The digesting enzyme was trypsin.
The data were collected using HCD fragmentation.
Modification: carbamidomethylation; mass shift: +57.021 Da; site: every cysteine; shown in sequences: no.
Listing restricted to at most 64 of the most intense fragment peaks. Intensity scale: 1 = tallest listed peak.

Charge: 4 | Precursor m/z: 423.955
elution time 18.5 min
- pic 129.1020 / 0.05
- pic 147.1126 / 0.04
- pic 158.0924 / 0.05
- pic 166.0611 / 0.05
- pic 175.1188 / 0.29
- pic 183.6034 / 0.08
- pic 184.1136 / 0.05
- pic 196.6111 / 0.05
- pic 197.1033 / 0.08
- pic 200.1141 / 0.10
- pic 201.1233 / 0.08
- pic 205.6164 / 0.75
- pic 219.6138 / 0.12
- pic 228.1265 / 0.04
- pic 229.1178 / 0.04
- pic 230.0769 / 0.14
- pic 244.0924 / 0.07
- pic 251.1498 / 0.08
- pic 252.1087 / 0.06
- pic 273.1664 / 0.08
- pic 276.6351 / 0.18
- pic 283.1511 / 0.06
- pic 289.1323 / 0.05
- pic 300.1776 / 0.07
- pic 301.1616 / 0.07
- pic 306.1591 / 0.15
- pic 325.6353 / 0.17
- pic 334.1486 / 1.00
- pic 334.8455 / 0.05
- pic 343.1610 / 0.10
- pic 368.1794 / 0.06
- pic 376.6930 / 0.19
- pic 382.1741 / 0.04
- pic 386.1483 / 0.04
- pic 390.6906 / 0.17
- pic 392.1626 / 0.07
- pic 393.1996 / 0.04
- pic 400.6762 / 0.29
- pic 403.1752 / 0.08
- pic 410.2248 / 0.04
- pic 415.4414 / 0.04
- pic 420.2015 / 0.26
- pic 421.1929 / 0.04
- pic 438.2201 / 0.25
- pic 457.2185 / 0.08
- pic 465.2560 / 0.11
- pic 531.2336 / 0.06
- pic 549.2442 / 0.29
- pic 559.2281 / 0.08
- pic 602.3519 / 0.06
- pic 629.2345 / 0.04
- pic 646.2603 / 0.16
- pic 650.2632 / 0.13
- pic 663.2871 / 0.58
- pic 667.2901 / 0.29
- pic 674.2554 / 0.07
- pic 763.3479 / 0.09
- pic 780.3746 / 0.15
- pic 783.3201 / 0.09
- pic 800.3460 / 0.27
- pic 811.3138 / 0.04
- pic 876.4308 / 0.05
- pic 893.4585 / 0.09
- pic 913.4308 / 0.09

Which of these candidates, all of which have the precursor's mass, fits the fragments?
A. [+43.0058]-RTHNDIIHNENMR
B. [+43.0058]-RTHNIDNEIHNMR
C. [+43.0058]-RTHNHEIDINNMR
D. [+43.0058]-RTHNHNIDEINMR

Select A ([+43.0058]-RTHNDIIHNENMR). Compare the matched b and y ions: 19 for A, 12 for B, 8 for C and 8 for D.

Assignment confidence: 0.99
Fragment assignments: y1 175.1188, y2 306.1591, y3 420.2015, y4 549.2442, y5 663.2871, y6 800.3460, y6++ 400.6762, y7 913.4308, y7++ 457.2185, b1 200.1141, b2 301.1616, b3 438.2201, b3++ 219.6138, b4++ 276.6351, b5 667.2901, b5++ 334.1486, b6 780.3746, b6++ 390.6906, b7 893.4585, y1-NH3 158.0924, y2-NH3 289.1323, y3-NH3 403.1752, y4-H2O 531.2336, y5-NH3 646.2603, y6-NH3 783.3201, y6-NH3++ 392.1626, b2-H2O 283.1511, b3-NH3 421.1929, b5-NH3 650.2632, b5-NH3++ 325.6353, b6-NH3 763.3479, b6-NH3++ 382.1741, b7-NH3 876.4308, a2 273.1664, a3 410.2248, int. DI-CO 201.1233, int. DI 229.1178, int. ND 230.0769, int. NE 244.0924, int. IH 251.1498, int. HN 252.1087, int. NDI 343.1610